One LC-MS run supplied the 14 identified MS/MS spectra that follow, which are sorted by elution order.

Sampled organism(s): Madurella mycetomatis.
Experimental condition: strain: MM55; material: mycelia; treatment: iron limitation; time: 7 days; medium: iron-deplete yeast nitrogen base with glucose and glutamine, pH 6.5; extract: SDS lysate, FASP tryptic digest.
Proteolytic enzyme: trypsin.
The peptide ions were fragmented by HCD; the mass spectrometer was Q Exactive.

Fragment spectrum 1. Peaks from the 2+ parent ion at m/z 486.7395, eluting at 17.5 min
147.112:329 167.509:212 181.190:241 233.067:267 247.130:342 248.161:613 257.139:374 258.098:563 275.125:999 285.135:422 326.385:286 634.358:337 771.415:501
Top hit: HHFM[Oxidation]GVTK
P(correct): 90%
Not ruled out: nothing close
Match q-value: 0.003
Observed mass: 971.464 Da
Identified fragments:
147.112 329 y1+
167.509 212 ?
181.190 241 ?
233.067 267 ?
247.130 342 a2+
248.161 613 y2+
257.139 374 int HF-CO
258.098 563 ?
275.125 999 b2+
285.135 422 int HF
326.385 286 ?
634.358 337 y6-CH4SO+
771.415 501 y7-CH4SO+

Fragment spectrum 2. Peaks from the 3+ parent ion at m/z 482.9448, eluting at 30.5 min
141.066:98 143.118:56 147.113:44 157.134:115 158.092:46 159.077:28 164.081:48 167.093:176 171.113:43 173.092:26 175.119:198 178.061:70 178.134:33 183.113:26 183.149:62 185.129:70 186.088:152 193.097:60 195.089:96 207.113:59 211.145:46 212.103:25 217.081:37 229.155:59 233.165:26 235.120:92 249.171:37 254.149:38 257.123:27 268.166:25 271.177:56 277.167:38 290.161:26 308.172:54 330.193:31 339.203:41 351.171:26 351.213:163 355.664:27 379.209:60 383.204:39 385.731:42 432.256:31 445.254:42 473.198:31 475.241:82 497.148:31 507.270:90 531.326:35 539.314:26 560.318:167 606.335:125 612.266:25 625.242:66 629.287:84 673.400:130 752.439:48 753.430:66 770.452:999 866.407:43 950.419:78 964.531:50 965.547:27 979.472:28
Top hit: GGAIALGHPLGATGVR
P(correct): 99%
Not ruled out: nothing close
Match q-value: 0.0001
Observed mass: 1445.813 Da
Identified fragments:
141.066 98 int TG-H2O
143.118 56 int LG-CO
147.113 44 ?
157.134 115 int AI-CO
158.092 46 a3+
159.077 28 int TG
164.081 48 ?
167.093 176 int GH-CO
171.113 43 int LG
173.092 26 int AT
175.119 198 y1+
178.061 70 ?
178.134 33 ?
183.113 26 ?
183.149 62 int PL-CO
185.129 70 int AI
186.088 152 b3+
193.097 60 ?
195.089 96 int GH
207.113 59 ?
211.145 46 int PL
212.103 25 ?
217.081 37 ?
229.155 59 ?
233.165 26 ?
235.120 92 int HP
249.171 37 ?
254.149 38 ?
257.123 27 ?
268.166 25 int PLG
271.177 56 ?
277.167 38 ?
290.161 26 ?
308.172 54 int LGH
330.193 31 ?
339.203 41 int PLGA
351.171 26 ?
351.213 163 ?
355.664 27 ?
379.209 60 int ALGH
383.204 39 ?
385.731 42 y8++
432.256 31 y4+
445.254 42 y9-H2O++
473.198 31 ?
475.241 82 ?
497.148 31 ?
507.270 90 ?
531.326 35 ?
539.314 26 y11++
560.318 167 y6+
606.335 125 ?
612.266 25 ?
625.242 66 ?
629.287 84 ?
673.400 130 y7+
752.439 48 y8-H2O+
753.430 66 y8-NH3+
770.452 999 y8+
866.407 43 ?
950.419 78 ?
964.531 50 y10+
965.547 27 ?
979.472 28 ?

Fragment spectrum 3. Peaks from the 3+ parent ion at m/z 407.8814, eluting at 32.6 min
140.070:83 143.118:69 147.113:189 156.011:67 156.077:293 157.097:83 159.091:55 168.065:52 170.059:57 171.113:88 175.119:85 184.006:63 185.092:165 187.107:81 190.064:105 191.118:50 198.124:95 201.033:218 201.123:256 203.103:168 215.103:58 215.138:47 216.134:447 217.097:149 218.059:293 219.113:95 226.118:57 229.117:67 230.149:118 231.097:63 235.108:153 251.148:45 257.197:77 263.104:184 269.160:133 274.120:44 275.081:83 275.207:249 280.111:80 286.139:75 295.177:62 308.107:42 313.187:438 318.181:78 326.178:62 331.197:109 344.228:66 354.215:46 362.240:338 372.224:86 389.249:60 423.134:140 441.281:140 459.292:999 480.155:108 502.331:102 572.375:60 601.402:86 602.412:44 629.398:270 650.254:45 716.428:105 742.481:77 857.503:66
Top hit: GC[Carbamidomethyl]FDIGLPSKK
P(correct): 99%
Not ruled out: nothing close
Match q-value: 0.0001
Observed mass: 1220.622 Da
Identified fragments:
140.070 83 ?
143.118 69 ?
147.113 189 y1+
156.011 67 ?
156.077 293 ?
157.097 83 ?
159.091 55 ?
168.065 52 ?
170.059 57 ?
171.113 88 ?
175.119 85 ?
184.006 63 ?
185.092 165 ?
187.107 81 ?
190.064 105 a2+
191.118 50 ?
198.124 95 ?
201.033 218 ?
201.123 256 ?
203.103 168 ?
215.103 58 ?
215.138 47 ?
216.134 447 ?
217.097 149 ?
218.059 293 b2+
219.113 95 ?
226.118 57 ?
229.117 67 ?
230.149 118 y4++
231.097 63 ?
235.108 153 ?
251.148 45 ?
257.197 77 y2-H2O+
263.104 184 ?
269.160 133 ?
274.120 44 ?
275.081 83 ?
275.207 249 y2+
280.111 80 ?
286.139 75 int DIG
295.177 62 int PSK-H2O
308.107 42 ?
313.187 438 int PSK
318.181 78 ?
326.178 62 ?
331.197 109 ?
344.228 66 y3-H2O+
354.215 46 ?
362.240 338 y3+
372.224 86 ?
389.249 60 ?
423.134 140 int C[Carbamidomethyl]FD
441.281 140 y4-H2O+
459.292 999 y4+
480.155 108 b4+
502.331 102 ?
572.375 60 y5+
601.402 86 ?
602.412 44 ?
629.398 270 y6+
650.254 45 b6+
716.428 105 ?
742.481 77 y7+
857.503 66 y8+

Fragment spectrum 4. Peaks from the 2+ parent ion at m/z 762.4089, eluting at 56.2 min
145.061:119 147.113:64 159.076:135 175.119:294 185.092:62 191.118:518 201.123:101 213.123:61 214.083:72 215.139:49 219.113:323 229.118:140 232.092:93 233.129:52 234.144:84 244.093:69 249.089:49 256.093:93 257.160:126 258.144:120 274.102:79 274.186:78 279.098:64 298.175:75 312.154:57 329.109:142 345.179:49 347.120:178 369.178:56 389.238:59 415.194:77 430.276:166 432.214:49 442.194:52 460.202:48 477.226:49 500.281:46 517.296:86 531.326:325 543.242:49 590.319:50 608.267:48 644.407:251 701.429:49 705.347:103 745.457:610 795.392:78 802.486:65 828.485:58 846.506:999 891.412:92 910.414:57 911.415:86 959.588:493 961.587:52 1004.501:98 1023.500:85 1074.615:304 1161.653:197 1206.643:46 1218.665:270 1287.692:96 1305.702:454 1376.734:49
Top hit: FASGSDLTTLTGVVR
P(correct): 99%
Not ruled out: nothing close
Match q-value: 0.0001
Observed mass: 1522.803 Da
Identified fragments:
145.061 119 int SG
147.113 64 ?
159.076 135 int AS
175.119 294 y1+
185.092 62 ?
191.118 518 a2+
201.123 101 int DL-CO
213.123 61 ?
214.083 72 int SGS-H2O
215.139 49 int LT
219.113 323 b2+
229.118 140 int DL
232.092 93 int SGS
233.129 52 ?
234.144 84 ?
244.093 69 ?
249.089 49 ?
256.093 93 ?
257.160 126 y2-NH3+
258.144 120 int TGV
274.102 79 ?
274.186 78 y2+
279.098 64 ?
298.175 75 ?
312.154 57 ?
329.109 142 ?
345.179 49 ?
347.120 178 int SGSD
369.178 56 ?
389.238 59 ?
415.194 77 ?
430.276 166 y4+
432.214 49 ?
442.194 52 ?
460.202 48 ?
477.226 49 ?
500.281 46 ?
517.296 86 ?
531.326 325 y5+
543.242 49 ?
590.319 50 ?
608.267 48 ?
644.407 251 y6+
701.429 49 ?
705.347 103 ?
745.457 610 y7+
795.392 78 ?
802.486 65 ?
828.485 58 y8-H2O+
846.506 999 y8+
891.412 92 ?
910.414 57 ?
911.415 86 ?
959.588 493 y9+
961.587 52 ?
1004.501 98 ?
1023.500 85 ?
1074.615 304 y10+
1161.653 197 y11+
1206.643 46 ?
1218.665 270 y12+
1287.692 96 y13-H2O+
1305.702 454 y13+
1376.734 49 y14+

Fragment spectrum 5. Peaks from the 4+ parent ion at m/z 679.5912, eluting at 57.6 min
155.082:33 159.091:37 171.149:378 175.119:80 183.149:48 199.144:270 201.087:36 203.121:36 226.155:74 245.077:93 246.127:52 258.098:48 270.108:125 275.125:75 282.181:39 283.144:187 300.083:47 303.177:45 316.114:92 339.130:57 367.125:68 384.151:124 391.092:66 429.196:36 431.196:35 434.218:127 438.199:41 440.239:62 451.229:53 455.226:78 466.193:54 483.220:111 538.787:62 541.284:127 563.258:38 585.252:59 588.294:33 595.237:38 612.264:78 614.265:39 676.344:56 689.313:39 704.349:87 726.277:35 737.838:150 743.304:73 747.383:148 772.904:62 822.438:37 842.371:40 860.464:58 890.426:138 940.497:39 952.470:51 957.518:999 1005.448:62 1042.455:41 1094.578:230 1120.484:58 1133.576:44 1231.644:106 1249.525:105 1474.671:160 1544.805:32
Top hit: VVMPGDNVEMVAEIHHPIALEAGMR
P(correct): 99%
Not ruled out: nothing close
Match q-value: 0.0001
Observed mass: 2714.336 Da
Identified fragments:
155.082 33 int PG
159.091 37 ?
171.149 378 a2+
175.119 80 y1+
183.149 48 ?
199.144 270 b2+
201.087 36 int AE
203.121 36 ?
226.155 74 ?
245.077 93 ?
246.127 52 ?
258.098 48 ?
270.108 125 int PGD
275.125 75 int HH
282.181 39 int PIA
283.144 187 ?
300.083 47 ?
303.177 45 ?
316.114 92 ?
339.130 57 ?
367.125 68 ?
384.151 124 int PGDN
391.092 66 ?
429.196 36 ?
431.196 35 int EMVA
434.218 127 y4+
438.199 41 ?
440.239 62 ?
451.229 53 int AEIH
455.226 78 ?
466.193 54 ?
483.220 111 int PGDNV
538.787 62 y10-H2O++
541.284 127 ?
563.258 38 y5+
585.252 59 ?
588.294 33 ?
595.237 38 ?
612.264 78 int PGDNVE
614.265 39 ?
676.344 56 y6+
689.313 39 ?
704.349 87 ?
726.277 35 ?
737.838 150 ?
743.304 73 ?
747.383 148 y7+
772.904 62 y14++
822.438 37 y15++
842.371 40 ?
860.464 58 y8+
890.426 138 ?
940.497 39 y9-NH3+
952.470 51 ?
957.518 999 y9+
1005.448 62 ?
1042.455 41 ?
1094.578 230 y10+
1120.484 58 ?
1133.576 44 ?
1231.644 106 y11+
1249.525 105 ?
1474.671 160 ?
1544.805 32 y14+
Probably co-isolated: YFDDC[Carbamidomethyl]LDEALPKEDDWYTHQR, 4+, precursor 679.80. Ions: y2+ 303.177, y3+ 440.239, y4+ 541.284, y5+ 704.349, y6+ 890.426, y7+ 1005.448, y8+ 1120.484, y9+ 1249.525, y11+ 1474.671

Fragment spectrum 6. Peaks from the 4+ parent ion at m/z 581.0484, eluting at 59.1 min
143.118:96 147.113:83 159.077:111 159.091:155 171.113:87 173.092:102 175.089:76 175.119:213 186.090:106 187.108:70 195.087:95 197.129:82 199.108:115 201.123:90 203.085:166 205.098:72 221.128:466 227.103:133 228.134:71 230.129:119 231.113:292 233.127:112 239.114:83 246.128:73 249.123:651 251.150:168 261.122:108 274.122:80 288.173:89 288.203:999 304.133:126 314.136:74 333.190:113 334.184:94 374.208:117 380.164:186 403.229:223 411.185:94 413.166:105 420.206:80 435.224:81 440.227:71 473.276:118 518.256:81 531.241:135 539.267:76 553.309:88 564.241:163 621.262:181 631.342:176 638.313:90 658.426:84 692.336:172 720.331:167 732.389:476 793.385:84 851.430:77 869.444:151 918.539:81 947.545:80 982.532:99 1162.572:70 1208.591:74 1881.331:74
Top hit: QFLC[Carbamidomethyl]IHGGLSPELHTLDDLR
P(correct): 90%
Not ruled out: nothing close
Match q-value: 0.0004
Observed mass: 2320.164 Da
Identified fragments:
143.118 96 ?
147.113 83 ?
159.077 111 ?
159.091 155 ?
171.113 87 ?
173.092 102 ?
175.089 76 ?
175.119 213 y1+
186.090 106 ?
187.108 70 ?
195.087 95 ?
197.129 82 ?
199.108 115 ?
201.123 90 ?
203.085 166 ?
205.098 72 ?
221.128 466 ?
227.103 133 ?
228.134 71 int GGL
230.129 119 ?
231.113 292 ?
233.127 112 ?
239.114 83 ?
246.128 73 ?
249.123 651 ?
251.150 168 ?
261.122 108 ?
274.122 80 ?
288.173 89 ?
288.203 999 y2+
304.133 126 ?
314.136 74 int SPE
333.190 113 ?
334.184 94 ?
374.208 117 ?
380.164 186 ?
403.229 223 y3+
411.185 94 ?
413.166 105 ?
420.206 80 ?
435.224 81 y7++
440.227 71 ?
473.276 118 ?
518.256 81 y4+
531.241 135 b4-H2O+
539.267 76 ?
553.309 88 ?
564.241 163 ?
621.262 181 ?
631.342 176 y5+
638.313 90 ?
658.426 84 ?
692.336 172 ?
720.331 167 ?
732.389 476 y6+
793.385 84 ?
851.430 77 y7-H2O+
869.444 151 y7+
918.539 81 ?
947.545 80 ?
982.532 99 y8+
1162.572 70 ?
1208.591 74 ?
1881.331 74 ?

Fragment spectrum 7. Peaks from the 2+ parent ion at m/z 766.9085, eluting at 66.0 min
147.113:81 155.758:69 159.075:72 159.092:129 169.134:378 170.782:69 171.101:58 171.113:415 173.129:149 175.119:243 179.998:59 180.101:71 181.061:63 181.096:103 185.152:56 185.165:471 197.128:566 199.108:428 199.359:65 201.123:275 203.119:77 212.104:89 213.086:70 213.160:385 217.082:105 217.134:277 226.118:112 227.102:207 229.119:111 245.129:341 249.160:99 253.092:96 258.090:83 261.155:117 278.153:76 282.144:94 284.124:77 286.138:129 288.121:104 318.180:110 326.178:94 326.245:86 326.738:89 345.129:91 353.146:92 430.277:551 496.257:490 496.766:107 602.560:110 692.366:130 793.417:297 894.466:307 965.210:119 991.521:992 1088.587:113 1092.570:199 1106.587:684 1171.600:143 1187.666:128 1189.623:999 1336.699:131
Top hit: VPFPTPTTFDAIAR
P(correct): 99%
Not ruled out: nothing close
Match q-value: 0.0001
Observed mass: 1531.802 Da
Identified fragments:
147.113 81 ?
155.758 69 ?
159.075 72 ?
159.092 129 ?
169.134 378 a2+
170.782 69 ?
171.101 58 ?
171.113 415 int PT-CO
173.129 149 ?
175.119 243 y1+
179.998 59 ?
180.101 71 ?
181.061 63 ?
181.096 103 int PT-H2O
185.152 56 ?
185.165 471 ?
197.128 566 b2+
199.108 428 int PT
199.359 65 ?
201.123 275 ?
203.119 77 ?
212.104 89 ?
213.086 70 ?
213.160 385 ?
217.082 105 ?
217.134 277 int PF-CO
226.118 112 ?
227.102 207 ?
229.119 111 ?
245.129 341 int PF
249.160 99 ?
253.092 96 ?
258.090 83 ?
261.155 117 ?
278.153 76 ?
282.144 94 ?
284.124 77 ?
286.138 129 ?
288.121 104 ?
318.180 110 ?
326.178 94 ?
326.245 86 ?
326.738 89 ?
345.129 91 ?
353.146 92 ?
430.277 551 y4+
496.257 490 y9++
496.766 107 ?
602.560 110 ?
692.366 130 y6+
793.417 297 y7+
894.466 307 y8+
965.210 119 ?
991.521 992 y9+
1088.587 113 ?
1092.570 199 y10+
1106.587 684 ?
1171.600 143 y11-H2O+
1187.666 128 ?
1189.623 999 y11+
1336.699 131 y12+

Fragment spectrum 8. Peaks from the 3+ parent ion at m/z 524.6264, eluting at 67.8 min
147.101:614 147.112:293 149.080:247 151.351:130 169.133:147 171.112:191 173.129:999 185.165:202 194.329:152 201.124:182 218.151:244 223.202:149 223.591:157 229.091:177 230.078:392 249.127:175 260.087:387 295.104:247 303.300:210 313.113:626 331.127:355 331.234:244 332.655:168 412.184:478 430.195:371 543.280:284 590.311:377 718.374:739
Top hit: DNTVIVVLGASGDLAK
P(correct): 99%
Not ruled out: nothing close
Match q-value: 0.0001
Observed mass: 1570.857 Da
Identified fragments:
147.101 614 ?
147.112 293 y1+
149.080 247 ?
151.351 130 ?
169.133 147 ?
171.112 191 int LG
173.129 999 ?
185.165 202 ?
194.329 152 ?
201.124 182 y2-NH3+
218.151 244 y2+
223.202 149 ?
223.591 157 ?
229.091 177 ?
230.078 392 b2+
249.127 175 ?
260.087 387 int SGD
295.104 247 ?
303.300 210 ?
313.113 626 b3-H2O+
331.127 355 b3+
331.234 244 y3+
332.655 168 ?
412.184 478 b4-H2O+
430.195 371 b4+
543.280 284 b5+
590.311 377 y6+
718.374 739 y8+

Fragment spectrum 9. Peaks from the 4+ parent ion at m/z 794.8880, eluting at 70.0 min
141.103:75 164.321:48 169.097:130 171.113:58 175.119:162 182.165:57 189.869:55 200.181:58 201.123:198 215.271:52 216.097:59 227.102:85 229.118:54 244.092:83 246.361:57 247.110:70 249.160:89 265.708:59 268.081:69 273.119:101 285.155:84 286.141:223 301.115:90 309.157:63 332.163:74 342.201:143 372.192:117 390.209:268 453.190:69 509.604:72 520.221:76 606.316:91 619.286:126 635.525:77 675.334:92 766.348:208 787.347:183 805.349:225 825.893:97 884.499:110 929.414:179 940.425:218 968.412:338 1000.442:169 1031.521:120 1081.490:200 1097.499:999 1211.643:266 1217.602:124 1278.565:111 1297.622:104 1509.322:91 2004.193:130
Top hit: MRETAESYLGGTVSNAVITVPAYFNDSQR
P(correct): 90%
Not ruled out: nothing close
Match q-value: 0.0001
Observed mass: 3175.523 Da
Identified fragments:
141.103 75 int PA-CO
164.321 48 ?
169.097 130 int PA
171.113 58 int LG
175.119 162 y1+
182.165 57 ?
189.869 55 ?
200.181 58 ?
201.123 198 int TV
215.271 52 ?
216.097 59 int SQ
227.102 85 ?
229.118 54 ?
244.092 83 ?
246.361 57 ?
247.110 70 ?
249.160 89 ?
265.708 59 ?
268.081 69 ?
273.119 101 int SNA
285.155 84 int NAV
286.141 223 ?
301.115 90 ?
309.157 63 ?
332.163 74 ?
342.201 143 ?
372.192 117 ?
390.209 268 y3+
453.190 69 ?
509.604 72 ?
520.221 76 ?
606.316 91 ?
619.286 126 y5+
635.525 77 ?
675.334 92 ?
766.348 208 y6+
787.347 183 b7-H2O+
805.349 225 b7+
825.893 97 ?
884.499 110 ?
929.414 179 y7+
940.425 218 ?
968.412 338 b8+
1000.442 169 y8+
1031.521 120 b20-H2O++
1081.490 200 b9+
1097.499 999 y9+
1211.643 266 ?
1217.602 124 ?
1278.565 111 b12-H2O+
1297.622 104 y11+
1509.322 91 ?
2004.193 130 ?

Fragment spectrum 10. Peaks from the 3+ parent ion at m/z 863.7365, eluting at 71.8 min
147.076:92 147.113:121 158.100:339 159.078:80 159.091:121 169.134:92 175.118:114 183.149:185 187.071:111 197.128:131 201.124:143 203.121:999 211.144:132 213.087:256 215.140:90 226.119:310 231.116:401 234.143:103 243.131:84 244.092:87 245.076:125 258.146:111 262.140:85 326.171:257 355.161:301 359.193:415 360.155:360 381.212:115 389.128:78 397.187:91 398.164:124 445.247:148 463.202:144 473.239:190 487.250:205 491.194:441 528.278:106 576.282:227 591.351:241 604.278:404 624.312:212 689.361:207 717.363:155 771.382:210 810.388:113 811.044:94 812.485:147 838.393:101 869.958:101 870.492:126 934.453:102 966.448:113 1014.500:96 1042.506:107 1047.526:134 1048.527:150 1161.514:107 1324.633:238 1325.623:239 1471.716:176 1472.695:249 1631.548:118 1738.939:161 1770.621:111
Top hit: MVLSGEGSDEIFGGYLYFHGAPDK
P(correct): 90%
Not ruled out: nothing close
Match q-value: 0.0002
Observed mass: 2588.188 Da
Identified fragments:
147.076 92 ?
147.113 121 y1+
158.100 339 ?
159.078 80 ?
159.091 121 ?
169.134 92 ?
175.118 114 ?
183.149 185 ?
187.071 111 ?
197.128 131 ?
201.124 143 ?
203.121 999 a2+
211.144 132 ?
213.087 256 ?
215.140 90 ?
226.119 310 int GAP
231.116 401 b2+
234.143 103 ?
243.131 84 ?
244.092 87 int GEG
245.076 125 ?
258.146 111 int LSG
262.140 85 y2+
326.171 257 ?
355.161 301 ?
359.193 415 y3+
360.155 360 ?
381.212 115 ?
389.128 78 int EGSD
397.187 91 ?
398.164 124 ?
445.247 148 ?
463.202 144 ?
473.239 190 ?
487.250 205 y5+
491.194 441 ?
528.278 106 ?
576.282 227 ?
591.351 241 ?
604.278 404 ?
624.312 212 y6+
689.361 207 ?
717.363 155 ?
771.382 210 y7+
810.388 113 ?
811.044 94 ?
812.485 147 ?
838.393 101 ?
869.958 101 ?
870.492 126 ?
934.453 102 y8+
966.448 113 ?
1014.500 96 ?
1042.506 107 ?
1047.526 134 y9+
1048.527 150 y9+ M+1
1161.514 107 ?
1324.633 238 y12+
1325.623 239 ?
1471.716 176 y13+
1472.695 249 ?
1631.548 118 ?
1738.939 161 ?
1770.621 111 ?

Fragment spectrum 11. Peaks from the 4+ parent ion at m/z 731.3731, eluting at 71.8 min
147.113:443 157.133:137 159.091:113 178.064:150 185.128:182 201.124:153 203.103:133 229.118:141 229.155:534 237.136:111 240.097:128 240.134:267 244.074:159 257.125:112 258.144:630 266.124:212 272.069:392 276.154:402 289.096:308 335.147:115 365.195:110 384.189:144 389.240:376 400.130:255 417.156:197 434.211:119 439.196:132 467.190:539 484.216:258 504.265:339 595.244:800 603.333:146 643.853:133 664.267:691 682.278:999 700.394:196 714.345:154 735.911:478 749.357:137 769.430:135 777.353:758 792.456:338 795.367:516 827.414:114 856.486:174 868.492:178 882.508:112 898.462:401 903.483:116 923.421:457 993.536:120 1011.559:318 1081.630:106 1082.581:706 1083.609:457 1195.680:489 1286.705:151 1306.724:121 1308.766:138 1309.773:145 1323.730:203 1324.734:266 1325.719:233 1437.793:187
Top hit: DDVHQSIQC[Carbamidomethyl]QQLALALRDEVVDLEK
P(correct): 99%
Not ruled out: nothing close
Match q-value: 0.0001
Observed mass: 2921.463 Da
Identified fragments:
147.113 443 y1+
157.133 137 int LA-CO
159.091 113 ?
178.064 150 ?
185.128 182 int LA
201.124 153 int SI
203.103 133 ?
229.118 141 int EV
229.155 534 ?
237.136 111 int VH
240.097 128 ?
240.134 267 ?
244.074 159 ?
257.125 112 int QQ
258.144 630 y2-H2O+
266.124 212 int HQ
272.069 392 ?
276.154 402 y2+
289.096 308 int QC[Carbamidomethyl]
335.147 115 ?
365.195 110 int VHQ
384.189 144 ?
389.240 376 y3+
400.130 255 ?
417.156 197 int QC[Carbamidomethyl]Q
434.211 119 ?
439.196 132 a4+
467.190 539 b4+
484.216 258 ?
504.265 339 y4+
595.244 800 b5+
603.333 146 y5+
643.853 133 y11++
664.267 691 b6-H2O+
682.278 999 b6+
700.394 196 y12++
714.345 154 ?
735.911 478 y13++
749.357 137 ?
769.430 135 ?
777.353 758 b7-H2O+
792.456 338 y14++
795.367 516 b7+
827.414 114 ?
856.486 174 y15++
868.492 178 ?
882.508 112 ?
898.462 401 ?
903.483 116 ?
923.421 457 b8+
993.536 120 ?
1011.559 318 ?
1081.630 106 ?
1082.581 706 ?
1083.609 457 ?
1195.680 489 ?
1286.705 151 y11+
1306.724 121 ?
1308.766 138 ?
1309.773 145 ?
1323.730 203 ?
1324.734 266 ?
1325.719 233 ?
1437.793 187 ?

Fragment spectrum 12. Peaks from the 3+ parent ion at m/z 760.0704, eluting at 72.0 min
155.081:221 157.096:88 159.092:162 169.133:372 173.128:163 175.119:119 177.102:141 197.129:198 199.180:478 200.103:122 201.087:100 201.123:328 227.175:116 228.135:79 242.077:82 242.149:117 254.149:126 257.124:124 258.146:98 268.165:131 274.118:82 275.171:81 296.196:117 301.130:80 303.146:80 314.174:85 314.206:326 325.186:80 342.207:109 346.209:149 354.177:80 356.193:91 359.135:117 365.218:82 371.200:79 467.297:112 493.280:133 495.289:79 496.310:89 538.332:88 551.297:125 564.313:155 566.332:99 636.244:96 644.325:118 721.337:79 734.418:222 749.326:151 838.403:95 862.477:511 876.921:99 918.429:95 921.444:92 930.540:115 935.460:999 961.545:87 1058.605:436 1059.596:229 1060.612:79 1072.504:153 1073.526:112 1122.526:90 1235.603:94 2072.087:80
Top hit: GFYGGNGIVGAQVPVGAGLAFAQK
P(correct): 90%
Not ruled out: nothing close
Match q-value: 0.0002
Observed mass: 2277.189 Da
Identified fragments:
155.081 221 ?
157.096 88 ?
159.092 162 ?
169.133 372 ?
173.128 163 ?
175.119 119 ?
177.102 141 a2+
197.129 198 ?
199.180 478 ?
200.103 122 ?
201.087 100 ?
201.123 328 ?
227.175 116 ?
228.135 79 int VGA
242.077 82 ?
242.149 117 int AGL
254.149 126 int PVG
257.124 124 int GAQ
258.146 98 y2-NH3+
268.165 131 ?
274.118 82 ?
275.171 81 y2+
296.196 117 int VPV
301.130 80 ?
303.146 80 ?
314.174 85 ?
314.206 326 ?
325.186 80 int QVP
342.207 109 ?
346.209 149 y3+
354.177 80 ?
356.193 91 int VGAQ
359.135 117 ?
365.218 82 ?
371.200 79 ?
467.297 112 ?
493.280 133 y4+
495.289 79 int PVGAGL
496.310 89 ?
538.332 88 ?
551.297 125 ?
564.313 155 y5+
566.332 99 ?
636.244 96 b7-NH3+
644.325 118 ?
721.337 79 ?
734.418 222 y7+
749.326 151 b8-NH3+
838.403 95 ?
862.477 511 y9+
876.921 99 ?
918.429 95 ?
921.444 92 ?
930.540 115 ?
935.460 999 ?
961.545 87 y10+
1058.605 436 y11+
1059.596 229 ?
1060.612 79 ?
1072.504 153 ?
1073.526 112 ?
1122.526 90 ?
1235.603 94 ?
2072.087 80 ?

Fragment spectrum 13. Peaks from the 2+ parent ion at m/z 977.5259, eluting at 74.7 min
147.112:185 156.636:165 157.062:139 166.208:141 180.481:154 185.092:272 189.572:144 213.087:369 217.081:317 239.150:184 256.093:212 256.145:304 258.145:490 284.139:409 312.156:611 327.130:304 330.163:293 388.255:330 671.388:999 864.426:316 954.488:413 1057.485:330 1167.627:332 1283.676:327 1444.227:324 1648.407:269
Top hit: ETVVGEGTHFLIPWLQK
P(correct): 90%
Not ruled out: nothing close
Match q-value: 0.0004
Observed mass: 1953.037 Da
Identified fragments:
147.112 185 y1+
156.636 165 ?
157.062 139 ?
166.208 141 ?
180.481 154 ?
185.092 272 ?
189.572 144 ?
213.087 369 b2-H2O+
217.081 317 ?
239.150 184 ?
256.093 212 ?
256.145 304 int PW-CO
258.145 490 y2-NH3+
284.139 409 int PW
312.156 611 b3-H2O+
327.130 304 ?
330.163 293 b3+
388.255 330 y3+
671.388 999 y5+
864.426 316 ?
954.488 413 ?
1057.485 330 b10+
1167.627 332 ?
1283.676 327 b12+
1444.227 324 ?
1648.407 269 ?

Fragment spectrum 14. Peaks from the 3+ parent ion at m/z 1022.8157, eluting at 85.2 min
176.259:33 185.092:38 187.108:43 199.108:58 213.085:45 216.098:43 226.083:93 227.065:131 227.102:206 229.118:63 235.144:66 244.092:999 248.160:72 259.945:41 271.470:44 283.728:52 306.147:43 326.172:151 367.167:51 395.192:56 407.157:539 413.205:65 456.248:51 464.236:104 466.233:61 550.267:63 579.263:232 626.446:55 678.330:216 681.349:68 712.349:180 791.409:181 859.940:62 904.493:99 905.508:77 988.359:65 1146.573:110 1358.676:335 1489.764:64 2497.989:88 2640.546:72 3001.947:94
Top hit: DQYVPEVSALDFTQDPDGGQLLVDSETK
P(correct): 90%
Not ruled out: nothing close
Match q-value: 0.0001
Observed mass: 3065.425 Da
Identified fragments:
176.259 33 ?
185.092 38 int DP-CO
187.108 43 int VS
199.108 58 int PE-CO
213.085 45 int DP
216.098 43 a2+
226.083 93 b2-H2O+
227.065 131 b2-NH3+
227.102 206 int PE
229.118 63 int EV
235.144 66 ?
244.092 999 b2+
248.160 72 y2+
259.945 41 ?
271.470 44 ?
283.728 52 ?
306.147 43 ?
326.172 151 int VPE
367.167 51 ?
395.192 56 ?
407.157 539 b3+
413.205 65 int PEVS
456.248 51 ?
464.236 104 y4+
466.233 61 ?
550.267 63 ?
579.263 232 y5+
626.446 55 ?
678.330 216 y6+
681.349 68 ?
712.349 180 ?
791.409 181 y7+
859.940 62 ?
904.493 99 y8+
905.508 77 ?
988.359 65 ?
1146.573 110 ?
1358.676 335 y13+
1489.764 64 ?
2497.989 88 ?
2640.546 72 ?
3001.947 94 ?